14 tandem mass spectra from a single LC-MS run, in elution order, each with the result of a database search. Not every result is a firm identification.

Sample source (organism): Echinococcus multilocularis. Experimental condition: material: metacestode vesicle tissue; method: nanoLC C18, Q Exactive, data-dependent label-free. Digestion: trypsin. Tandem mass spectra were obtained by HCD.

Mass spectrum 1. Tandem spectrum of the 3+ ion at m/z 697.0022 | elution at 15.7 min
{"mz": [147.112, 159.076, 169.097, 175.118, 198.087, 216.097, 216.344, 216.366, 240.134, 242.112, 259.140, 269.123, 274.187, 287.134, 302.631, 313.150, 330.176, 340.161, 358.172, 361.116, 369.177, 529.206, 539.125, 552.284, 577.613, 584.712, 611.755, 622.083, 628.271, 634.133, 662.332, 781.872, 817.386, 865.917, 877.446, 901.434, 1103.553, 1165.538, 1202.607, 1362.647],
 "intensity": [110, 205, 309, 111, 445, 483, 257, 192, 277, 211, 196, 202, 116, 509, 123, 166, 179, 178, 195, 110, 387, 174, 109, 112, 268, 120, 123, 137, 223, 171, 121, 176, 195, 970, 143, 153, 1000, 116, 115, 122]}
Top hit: ASGAAPAAEC(+57.02)VPESKKEEEK as its M+1 isotope
Match probability: 99%
Modified residues: carbamidomethylation on C10 | Formula: C86H142N24O34S | Matched intensity: 75% | Observed mass: 2087.985 Da (M+1 peak) | Order taken from the database: A1-S2, A8-E9, P12-K15, K16-E19
Marked peaks: {"147.11": "y(1)+", "159.08": "b(2)+", "169.10": "int AP", "198.09": "b(3)-H2O+", "216.10": "b(3)+", "240.13": "int AAP", "259.14": "a(4)+", "269.12": "b(4)-H2O+", "287.13": "b(4)+", "330.18": "a(5)+", "340.16": "b(5)-H2O+", "358.17": "b(5)+", "361.12": "int AEC(+57.02)", "369.18": "int PAAE", "529.21": "int PAAEC(+57.02)", "552.28": "y(9)++", "628.27": "int PAAEC(+57.02)V", "662.33": "y(5)+", "781.87": "y(13)++", "817.39": "y(14)++", "865.92": "y(15)++", "901.43": "y(16)++", "1103.55": "y(9)+", "1202.61": "y(10)+", "1362.65": "y(11)+"}

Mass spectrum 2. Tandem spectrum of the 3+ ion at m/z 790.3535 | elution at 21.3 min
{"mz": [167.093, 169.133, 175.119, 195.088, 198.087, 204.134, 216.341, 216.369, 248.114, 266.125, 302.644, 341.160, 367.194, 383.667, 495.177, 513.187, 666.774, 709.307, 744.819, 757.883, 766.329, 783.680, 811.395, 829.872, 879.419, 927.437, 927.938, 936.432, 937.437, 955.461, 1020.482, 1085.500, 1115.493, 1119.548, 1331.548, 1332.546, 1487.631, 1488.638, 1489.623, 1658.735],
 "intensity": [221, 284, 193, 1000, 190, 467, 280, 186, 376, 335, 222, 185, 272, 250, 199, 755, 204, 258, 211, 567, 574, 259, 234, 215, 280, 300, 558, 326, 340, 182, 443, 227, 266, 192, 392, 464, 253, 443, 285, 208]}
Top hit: HGASC(+57.02)PVGIGVSC(+57.02)SADRQC(+57.02)YGK as its M+3 isotope
Match probability: 50%
Close rivals: HGASC(+57.02)PVGIGVSC(+57.02)SADRQ(+0.98)C(+57.02)YGK as its M+2 isotope (confidence 50%)
Observed mass: 2368.039 Da (M+3 peak)
Marked peaks for the first candidate: {"167.09": "a(2)+", "195.09": "b(2)+", "204.13": "y(2)+", "248.11": "b(3)-H2O+", "266.13": "b(3)+", "367.19": "y(3)+", "383.67": "b(8)++", "495.18": "b(5)-H2O+", "513.19": "b(5)+", "709.31": "b(7)+", "766.33": "b(8)+", "783.68": "precursor-NH3+++", "811.40": "y(6)+", "879.42": "b(9)+", "927.44": "y(17)++", "927.94": "y(17)++ iso1", "936.43": "b(10)+", "937.44": "b(10)+ iso1", "1331.55": "y(11)+", "1332.55": "y(11)+ iso1", "1487.63": "y(13)+", "1488.64": "y(13)+ iso1"}

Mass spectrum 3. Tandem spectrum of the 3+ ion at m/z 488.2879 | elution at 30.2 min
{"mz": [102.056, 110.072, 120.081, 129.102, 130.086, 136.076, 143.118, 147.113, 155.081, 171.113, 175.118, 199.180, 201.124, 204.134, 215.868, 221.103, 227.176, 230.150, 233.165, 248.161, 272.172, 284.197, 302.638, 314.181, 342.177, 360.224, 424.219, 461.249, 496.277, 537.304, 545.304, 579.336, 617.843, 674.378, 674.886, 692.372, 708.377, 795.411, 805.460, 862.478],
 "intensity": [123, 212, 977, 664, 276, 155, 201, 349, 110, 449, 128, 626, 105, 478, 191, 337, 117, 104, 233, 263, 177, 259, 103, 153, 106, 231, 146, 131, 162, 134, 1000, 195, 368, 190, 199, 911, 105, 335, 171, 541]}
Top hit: LLSRPELGVTFTK as its M+2 isotope
Match probability: 90%
Modified residues: none | Formula: C67H113N17O19 | Matched intensity: 34% | Observed mass: 1461.842 Da (M+2 peak) | Order taken from the database: S3-V9, T10-F11
Marked peaks: {"102.06": "imm(E)", "120.08": "imm(F)", "129.10": "y(1)-H2O+", "130.09": "y(1)-NH3+", "147.11": "y(1)+", "199.18": "a(2)+", "227.18": "b(2)+", "230.15": "y(2)-H2O+", "248.16": "y(2)+", "496.28": "y(4)+", "617.84": "y(11)++"}

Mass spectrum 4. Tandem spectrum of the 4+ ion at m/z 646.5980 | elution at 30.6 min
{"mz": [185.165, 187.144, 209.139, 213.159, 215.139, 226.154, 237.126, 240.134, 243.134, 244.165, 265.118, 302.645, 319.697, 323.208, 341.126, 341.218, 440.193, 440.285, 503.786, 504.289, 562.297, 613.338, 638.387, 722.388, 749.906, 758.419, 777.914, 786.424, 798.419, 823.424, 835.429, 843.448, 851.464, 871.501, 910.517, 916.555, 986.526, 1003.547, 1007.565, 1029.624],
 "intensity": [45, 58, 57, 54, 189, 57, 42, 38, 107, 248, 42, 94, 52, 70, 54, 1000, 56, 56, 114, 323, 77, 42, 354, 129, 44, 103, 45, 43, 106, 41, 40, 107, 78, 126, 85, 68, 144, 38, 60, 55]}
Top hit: LEYRPVIDKTLDQNVC(+57.02)PTVPPK as its M+1 isotope
Match probability: 99%
Modified residues: carbamidomethylation on C16 | Formula: C115H188N30O35S | Matched intensity: 69% | Observed mass: 2582.363 Da (M+1 peak) | Order taken from the database: L1-E2, Y3-R4, P5-V6, K9-D12, P17-T18, P21-K22
Marked peaks: {"185.17": "int VI-CO", "213.16": "int VI", "215.14": "a(2)+", "226.15": "y(2)-H2O+", "243.13": "b(2)+", "244.17": "y(2)+", "319.70": "y(6)++", "323.21": "y(3)-H2O+", "341.22": "y(3)+", "440.29": "y(4)+", "562.30": "b(4)+", "638.39": "y(6)+", "722.39": "b(12)++", "758.42": "b(6)+", "777.91": "b(13)-NH3++", "786.42": "b(13)++", "798.42": "y(7)+", "843.45": "b(14)++", "871.50": "b(7)+", "986.53": "b(8)+"}

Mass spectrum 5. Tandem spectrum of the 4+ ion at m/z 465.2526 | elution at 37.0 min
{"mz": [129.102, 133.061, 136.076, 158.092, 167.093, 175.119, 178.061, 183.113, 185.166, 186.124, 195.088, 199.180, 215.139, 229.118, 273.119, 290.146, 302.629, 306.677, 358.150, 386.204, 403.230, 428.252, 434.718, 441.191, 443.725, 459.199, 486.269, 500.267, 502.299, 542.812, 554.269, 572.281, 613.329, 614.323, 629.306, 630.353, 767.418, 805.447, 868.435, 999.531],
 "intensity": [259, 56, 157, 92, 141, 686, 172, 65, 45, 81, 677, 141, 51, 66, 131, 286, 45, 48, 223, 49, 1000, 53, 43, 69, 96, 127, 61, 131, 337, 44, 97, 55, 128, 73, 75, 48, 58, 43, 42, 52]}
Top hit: GHYTIGKELIDQVLDR as its M+1 isotope
Match probability: 99%
Modified residues: none | Formula: C82H133N23O26 | Matched intensity: 84% | Observed mass: 1856.981 Da (M+1 peak) | Order taken from the database: G1-H2, K7-E8, I10-D11
Marked peaks: {"136.08": "imm(Y)", "158.09": "y(1)-NH3+", "167.09": "a(2)+", "175.12": "y(1)+", "186.12": "int GK", "195.09": "b(2)+", "215.14": "int TI", "229.12": "int ID", "273.12": "y(2)-NH3+", "290.15": "y(2)+", "306.68": "y(5)-H2O++", "358.15": "b(3)+", "386.20": "y(3)-NH3+", "403.23": "y(3)+", "428.25": "int IGKE", "434.72": "b(8)-H2O++", "441.19": "b(4)-H2O+", "443.73": "b(8)++", "459.20": "b(4)+", "500.27": "b(9)++", "502.30": "y(4)+", "554.27": "b(5)-H2O+", "572.28": "b(5)+", "613.33": "y(5)-NH3+", "614.32": "b(11)++", "629.31": "b(6)+", "630.35": "y(5)+", "868.44": "b(8)-H2O+", "999.53": "b(9)+"}

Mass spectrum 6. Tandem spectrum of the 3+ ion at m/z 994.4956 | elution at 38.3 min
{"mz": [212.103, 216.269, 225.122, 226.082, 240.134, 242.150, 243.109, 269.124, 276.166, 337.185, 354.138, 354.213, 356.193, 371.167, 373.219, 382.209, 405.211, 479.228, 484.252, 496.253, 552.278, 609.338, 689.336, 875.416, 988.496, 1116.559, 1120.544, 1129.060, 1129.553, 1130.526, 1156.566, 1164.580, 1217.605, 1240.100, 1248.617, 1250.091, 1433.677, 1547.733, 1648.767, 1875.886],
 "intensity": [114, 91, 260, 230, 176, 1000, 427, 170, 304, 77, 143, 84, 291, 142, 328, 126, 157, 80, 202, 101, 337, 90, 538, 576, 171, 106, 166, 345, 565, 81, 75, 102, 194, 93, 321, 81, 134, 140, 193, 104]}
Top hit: IQNQPAAPNGINLTNSETQIWHFETR as its M+2 isotope
Match probability: 99%
Modified residues: none | Formula: C130H199N39O42 | Matched intensity: 87% | Observed mass: 2980.465 Da (M+2 peak) | Order taken from the database: I1-Q2, P5-A6, P8-I11, N12-L13, S16-E17, T25-R26
Marked peaks: {"212.10": "int PN", "225.12": "b(2)-NH3+", "240.13": "int PAA", "242.15": "b(2)+", "243.11": "int QN", "269.12": "int PNG", "276.17": "y(2)+", "337.19": "int PAAP", "356.19": "b(3)+", "371.17": "int QNQ", "382.21": "int PNGI", "405.21": "y(3)+", "484.25": "b(4)+", "496.25": "int PNGIN", "552.28": "y(4)+", "609.34": "int PNGINL", "689.34": "y(5)+", "875.42": "y(6)+", "988.50": "y(7)+", "1116.56": "y(8)+", "1120.54": "y(19)-NH3++", "1129.06": "y(19)++", "1129.55": "y(19)++ iso1", "1164.58": "y(20)++", "1217.61": "y(9)+", "1240.10": "y(22)-NH3++", "1248.62": "y(22)++", "1433.68": "y(11)+", "1547.73": "y(12)+", "1648.77": "y(13)+", "1875.89": "y(15)+"}

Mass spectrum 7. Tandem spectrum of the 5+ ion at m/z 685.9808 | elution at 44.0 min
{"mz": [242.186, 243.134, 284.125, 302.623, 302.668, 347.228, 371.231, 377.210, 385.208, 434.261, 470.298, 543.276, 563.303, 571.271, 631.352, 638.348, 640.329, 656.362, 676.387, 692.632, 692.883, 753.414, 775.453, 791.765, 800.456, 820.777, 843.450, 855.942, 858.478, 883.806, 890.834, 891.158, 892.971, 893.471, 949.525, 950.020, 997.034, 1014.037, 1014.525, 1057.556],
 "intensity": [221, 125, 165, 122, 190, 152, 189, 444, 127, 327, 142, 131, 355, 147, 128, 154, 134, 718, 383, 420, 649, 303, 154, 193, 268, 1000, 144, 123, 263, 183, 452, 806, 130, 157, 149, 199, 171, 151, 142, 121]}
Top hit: LKEVGEPPISGFRDNALSNSRPIVAVLESISK as its M+3 isotope
Match probability: 99%
Modified residues: none | Formula: C151H252N42O48 | Matched intensity: 54% | Observed mass: 3424.868 Da (M+3 peak) | Order taken from the database: L1-K2, G5-E6, G11-A16, S18-A25, I30-K32
Marked peaks: {"242.19": "b(2)+", "243.13": "int LE", "284.13": "int GEP", "347.23": "y(3)+", "371.23": "b(3)+", "377.21": "b(7)++", "434.26": "y(4)+", "470.30": "b(4)+", "563.30": "y(5)+", "638.35": "b(6)-H2O+", "656.36": "b(6)+", "676.39": "y(6)+", "753.41": "b(7)+", "775.45": "y(7)+", "791.77": "y(22)+++", "800.46": "y(15)++", "820.78": "y(23)+++", "855.94": "b(16)++", "858.48": "y(24)+++"}

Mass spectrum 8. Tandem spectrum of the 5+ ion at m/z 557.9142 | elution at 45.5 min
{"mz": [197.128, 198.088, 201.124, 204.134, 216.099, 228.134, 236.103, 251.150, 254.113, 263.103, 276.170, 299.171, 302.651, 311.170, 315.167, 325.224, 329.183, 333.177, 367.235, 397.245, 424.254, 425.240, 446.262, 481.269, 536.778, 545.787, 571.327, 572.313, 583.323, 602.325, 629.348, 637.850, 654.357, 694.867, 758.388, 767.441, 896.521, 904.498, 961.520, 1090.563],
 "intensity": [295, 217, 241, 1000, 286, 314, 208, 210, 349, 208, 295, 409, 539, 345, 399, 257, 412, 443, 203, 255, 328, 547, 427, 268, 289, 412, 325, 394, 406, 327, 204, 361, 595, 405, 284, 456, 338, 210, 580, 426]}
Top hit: QSLIFKPVPSSVLNALEGHLAHLEGK as its M+1 isotope
Match probability: 99%
Modified residues: none | Formula: C127H206N34O36 | Matched intensity: 84% | Observed mass: 2784.535 Da (M+1 peak) | Order taken from the database: Q1-S2, I4-L13, G25-K26
Marked peaks: {"197.13": "int PV", "198.09": "b(2)-H2O+", "201.12": "int SL", "204.13": "y(2)+", "216.10": "b(2)+", "228.13": "int LN", "251.15": "int HL", "276.17": "int FK", "299.17": "int LNA", "311.17": "b(3)-H2O+", "315.17": "y(3)-H2O+", "325.22": "int KPV", "329.18": "b(3)+", "333.18": "y(3)+", "424.25": "b(4)-H2O+", "425.24": "b(4)-NH3+", "446.26": "y(4)+", "481.27": "y(9)++", "536.78": "y(10)-H2O++", "545.79": "y(10)++", "571.33": "b(5)-H2O+", "572.31": "b(5)-NH3+", "583.32": "y(5)+", "602.33": "y(11)++", "637.85": "y(12)++", "654.36": "y(6)+", "694.87": "y(13)++", "767.44": "y(7)+", "896.52": "b(8)-NH3+", "904.50": "y(8)+", "961.52": "y(9)+", "1090.56": "y(10)+"}

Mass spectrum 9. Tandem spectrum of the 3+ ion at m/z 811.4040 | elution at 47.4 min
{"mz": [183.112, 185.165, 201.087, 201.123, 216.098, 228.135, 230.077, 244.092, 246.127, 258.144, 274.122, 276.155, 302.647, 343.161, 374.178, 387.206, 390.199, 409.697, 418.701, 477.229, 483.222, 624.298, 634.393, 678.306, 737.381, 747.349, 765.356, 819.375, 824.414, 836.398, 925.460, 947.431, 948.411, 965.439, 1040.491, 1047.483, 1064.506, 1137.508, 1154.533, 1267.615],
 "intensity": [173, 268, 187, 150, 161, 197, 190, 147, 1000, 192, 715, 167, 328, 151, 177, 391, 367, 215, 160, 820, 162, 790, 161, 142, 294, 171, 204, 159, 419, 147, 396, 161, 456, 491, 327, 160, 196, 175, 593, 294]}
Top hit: C(+57.02)IIYNTAEVVLNDTSLFSNEK as its M+2 isotope
Match probability: 99%
Modified residues: carbamidomethylation on C1 | Formula: C106H168N26O37S | Matched intensity: 87% | Observed mass: 2431.190 Da (M+2 peak) | Order taken from the database: C1-I2, Y4-T6, E20-K21
Marked peaks: {"183.11": "int SL-H2O", "201.09": "int AE", "201.12": "int SL", "216.10": "int NT", "228.14": "int LN", "230.08": "int ND", "244.09": "int NE", "246.13": "a(2)+", "258.14": "y(2)-H2O+", "274.12": "b(2)+", "276.16": "y(2)+", "343.16": "int LND", "387.21": "b(3)+", "390.20": "y(3)+", "477.23": "y(4)+", "624.30": "y(5)+", "737.38": "y(6)+", "747.35": "b(6)-H2O+", "765.36": "b(6)+", "819.38": "b(7)-NH3+", "824.41": "y(7)+", "836.40": "b(7)+", "925.46": "y(8)+", "947.43": "b(8)-H2O+", "948.41": "b(8)-NH3+", "965.44": "b(8)+", "1040.49": "y(9)+", "1047.48": "b(9)-NH3+", "1064.51": "b(9)+", "1137.51": "y(10)-NH3+", "1154.53": "y(10)+", "1267.62": "y(11)+"}

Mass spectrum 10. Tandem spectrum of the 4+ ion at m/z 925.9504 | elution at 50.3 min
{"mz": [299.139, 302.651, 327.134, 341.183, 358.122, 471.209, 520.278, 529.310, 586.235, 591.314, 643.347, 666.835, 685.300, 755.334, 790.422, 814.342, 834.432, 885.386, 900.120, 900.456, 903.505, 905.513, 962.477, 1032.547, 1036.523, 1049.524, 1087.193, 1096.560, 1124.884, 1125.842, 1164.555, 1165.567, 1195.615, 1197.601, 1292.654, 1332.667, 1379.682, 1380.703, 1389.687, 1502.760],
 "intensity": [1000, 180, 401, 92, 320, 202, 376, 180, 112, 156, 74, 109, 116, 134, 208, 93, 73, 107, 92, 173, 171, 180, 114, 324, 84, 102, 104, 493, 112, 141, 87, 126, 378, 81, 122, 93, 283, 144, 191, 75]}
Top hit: YYLNNFADGFRQDAFNLFLGHYEIFNPVTGR as its M+2 isotope
Match probability: 50%
Close rivals: YYLN(+0.98)NFADGFRQDAFNLFLGHYEIFNPVTGR as its M+1 isotope (confidence 10%); YYLNNFADGFRQDAFN(+0.98)LFLGHYEIFNPVTGR as its M+1 isotope (confidence 10%); YYLNN(+0.98)FADGFRQDAFNLFLGHYEIFNPVTGR as its M+1 isotope (confidence 10%)
Observed mass: 3699.772 Da (M+2 peak)
Marked peaks for the first candidate: {"299.14": "a(2)+", "327.13": "b(2)+", "529.31": "y(5)+", "643.35": "y(6)+", "666.84": "y(11)++", "790.42": "y(7)+", "900.12": "y(23)+++", "900.46": "y(23)+++ iso1", "903.51": "y(8)+", "1032.55": "y(9)+", "1087.19": "y(28)+++", "1096.56": "y(19)-H2O++", "1124.88": "y(29)+++", "1195.62": "y(10)+", "1332.67": "y(11)+", "1389.69": "y(12)+", "1502.76": "y(13)+"}

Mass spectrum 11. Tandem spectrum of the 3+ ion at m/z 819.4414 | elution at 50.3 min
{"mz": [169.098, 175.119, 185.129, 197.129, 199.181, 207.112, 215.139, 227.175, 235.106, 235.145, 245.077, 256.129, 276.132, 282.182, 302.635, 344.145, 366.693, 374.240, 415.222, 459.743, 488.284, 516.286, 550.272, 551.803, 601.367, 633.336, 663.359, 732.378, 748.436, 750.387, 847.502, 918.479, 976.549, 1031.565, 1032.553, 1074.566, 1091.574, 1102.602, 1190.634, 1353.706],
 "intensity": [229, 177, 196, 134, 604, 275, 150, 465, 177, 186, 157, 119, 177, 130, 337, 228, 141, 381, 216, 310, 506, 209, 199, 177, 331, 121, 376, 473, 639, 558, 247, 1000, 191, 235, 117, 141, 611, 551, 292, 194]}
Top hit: HNQGLLSPAIAYVDEVFLNGGIK as its M+1 isotope
Match probability: 99%
Modified residues: none | Formula: C112H175N29O33 | Matched intensity: 88% | Observed mass: 2455.302 Da (M+1 peak) | Order taken from the database: H1-L5, P8-A9, G20-K23
Marked peaks: {"169.10": "int PA", "185.13": "int AI", "199.18": "int LL-CO", "207.11": "int AY-CO", "227.18": "int LL", "235.11": "int AY", "245.08": "int DE", "256.13": "int SPA", "282.18": "int PAI", "344.15": "int VDE", "366.69": "b(7)-H2O++", "374.24": "y(4)+", "415.22": "b(8)-H2O++", "459.74": "b(9)++", "488.28": "y(5)+", "516.29": "b(10)++", "550.27": "b(5)+", "551.80": "b(11)++", "601.37": "y(6)+", "633.34": "b(12)++", "663.36": "b(6)+", "732.38": "b(7)-H2O+", "748.44": "y(7)+", "750.39": "b(7)+", "847.50": "y(8)+", "918.48": "b(9)+", "976.55": "y(9)+", "1031.57": "b(10)+", "1091.57": "y(10)+", "1102.60": "b(11)+", "1190.63": "y(11)+", "1353.71": "y(12)+"}

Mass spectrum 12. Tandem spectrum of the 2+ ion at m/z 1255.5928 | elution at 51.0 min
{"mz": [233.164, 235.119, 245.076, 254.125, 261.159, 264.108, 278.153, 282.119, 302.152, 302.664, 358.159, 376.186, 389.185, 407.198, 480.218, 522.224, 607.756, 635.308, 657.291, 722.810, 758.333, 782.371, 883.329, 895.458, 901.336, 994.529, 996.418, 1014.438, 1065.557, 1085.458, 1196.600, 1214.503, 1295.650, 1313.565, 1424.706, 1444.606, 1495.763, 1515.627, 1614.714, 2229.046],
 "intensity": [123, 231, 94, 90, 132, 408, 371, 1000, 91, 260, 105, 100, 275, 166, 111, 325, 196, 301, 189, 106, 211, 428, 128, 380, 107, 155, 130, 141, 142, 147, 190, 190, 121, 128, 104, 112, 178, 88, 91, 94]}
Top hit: SGHPTSC(+57.02)SSIAEVMAVLFLDEMK as its M+1 isotope
Match probability: 99%
Modified residues: carbamidomethylation on C7 | Formula: C107H173N27O36S3 | Matched intensity: 96% | Observed mass: 2509.171 Da (M+1 peak) | Order taken from the database: S1-H3, P4-T5, S6-S9, M22-K23
Marked peaks: {"233.16": "int LF-CO", "235.12": "int HP", "245.08": "int DE", "254.13": "a(3)+", "261.16": "int LF", "264.11": "b(3)-H2O+", "278.15": "y(2)+", "282.12": "b(3)+", "302.15": "int VMA", "358.16": "int LDE", "376.19": "int FLD", "389.19": "y(3)-H2O+", "407.20": "y(3)+", "480.22": "b(5)+", "522.22": "y(4)+", "607.76": "b(12)++", "635.31": "y(5)+", "657.29": "b(13)++", "722.81": "b(14)++", "758.33": "b(15)++", "782.37": "y(6)+", "883.33": "b(9)-H2O+", "895.46": "y(7)+", "901.34": "b(9)+", "994.53": "y(8)+", "996.42": "b(10)-H2O+", "1014.44": "b(10)+", "1065.56": "y(9)+", "1085.46": "b(11)+", "1196.60": "y(10)+", "1214.50": "b(12)+", "1295.65": "y(11)+", "1313.57": "b(13)+", "1424.71": "y(12)+", "1444.61": "b(14)+", "1495.76": "y(13)+", "1515.63": "b(15)+", "1614.71": "b(16)+"}

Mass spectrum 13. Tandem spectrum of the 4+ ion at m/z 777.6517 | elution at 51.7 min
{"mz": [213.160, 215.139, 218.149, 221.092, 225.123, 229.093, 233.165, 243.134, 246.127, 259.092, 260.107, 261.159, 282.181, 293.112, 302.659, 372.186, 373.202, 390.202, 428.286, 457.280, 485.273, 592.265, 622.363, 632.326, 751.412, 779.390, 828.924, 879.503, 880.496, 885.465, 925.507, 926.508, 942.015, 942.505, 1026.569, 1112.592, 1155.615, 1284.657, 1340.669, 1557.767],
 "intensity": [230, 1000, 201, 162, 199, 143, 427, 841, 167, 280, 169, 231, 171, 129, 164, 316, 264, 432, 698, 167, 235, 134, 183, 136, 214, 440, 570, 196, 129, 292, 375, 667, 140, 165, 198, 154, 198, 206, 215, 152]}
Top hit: ELFIELGYEELLVC(+57.02)LEEFKEGHPLAK as its M+2 isotope
Match probability: 99%
Modified residues: carbamidomethylation on C14 | Formula: C144H221N31O43S | Matched intensity: 73% | Observed mass: 3106.578 Da (M+2 peak) | Order taken from the database: E1-L2, I4-E5, L6-E10, C14-L15, G21-H22, P23-L24, A25-K26
Marked peaks: {"213.16": "int LV", "215.14": "a(2)+", "218.15": "y(2)+", "221.09": "int GY", "225.12": "b(2)-H2O+", "233.17": "int LF-CO", "243.13": "b(2)+", "259.09": "int EE", "260.11": "int VC(+57.02)", "261.16": "int LF", "282.18": "int PLA", "293.11": "int YE", "390.20": "b(3)+", "428.29": "y(4)+", "485.27": "b(4)-H2O+", "622.36": "y(6)+", "632.33": "b(5)+", "751.41": "y(7)+", "779.39": "y(13)++", "828.92": "y(14)++", "879.50": "y(8)+", "885.47": "y(15)++", "942.02": "y(16)++", "1026.57": "y(9)+", "1155.62": "y(10)+", "1284.66": "y(11)+", "1557.77": "y(13)+"}

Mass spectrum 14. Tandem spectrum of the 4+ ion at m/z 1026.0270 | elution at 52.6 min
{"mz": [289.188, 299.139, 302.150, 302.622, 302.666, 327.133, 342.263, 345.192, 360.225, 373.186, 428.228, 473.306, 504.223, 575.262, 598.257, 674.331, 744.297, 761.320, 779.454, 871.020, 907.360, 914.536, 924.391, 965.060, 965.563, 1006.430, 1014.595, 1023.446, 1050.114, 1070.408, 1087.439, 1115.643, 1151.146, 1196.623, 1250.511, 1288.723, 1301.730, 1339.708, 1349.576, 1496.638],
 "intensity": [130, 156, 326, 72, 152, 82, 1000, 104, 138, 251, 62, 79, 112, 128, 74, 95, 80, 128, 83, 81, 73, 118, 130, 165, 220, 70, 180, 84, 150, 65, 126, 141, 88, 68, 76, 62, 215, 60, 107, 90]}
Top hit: YYPSQGNNYYVFPGFAMAVTSALIRPITQDLFLAAAK as its M+3 isotope
Match probability: 90%
Modified residues: none | Formula: C193H285N45O52S | Matched intensity: 63% | Observed mass: 4100.079 Da (M+3 peak) | Order taken from the database: P3-S4, Q5-N8, P13-F15, A22-F32, A35-K37
Marked peaks: {"289.19": "y(3)+", "299.14": "a(2)+", "302.15": "int FPG", "327.13": "b(2)+", "360.23": "y(4)+", "373.19": "int PGFA", "473.31": "y(5)+", "504.22": "int PGFAM", "575.26": "int PGFAMA", "598.26": "int PSQGNN", "871.02": "y(16)++", "907.36": "b(8)-NH3+", "914.54": "y(17)++", "924.39": "b(8)+", "965.06": "y(18)++", "965.56": "y(18)++ iso1", "1014.60": "y(19)++", "1050.11": "y(20)++", "1070.41": "b(9)-NH3+", "1087.44": "b(9)+", "1115.64": "y(21)++", "1151.15": "y(22)++", "1196.62": "y(33)+++", "1250.51": "b(10)+", "1301.73": "y(25)++", "1349.58": "b(11)+", "1496.64": "b(12)+"}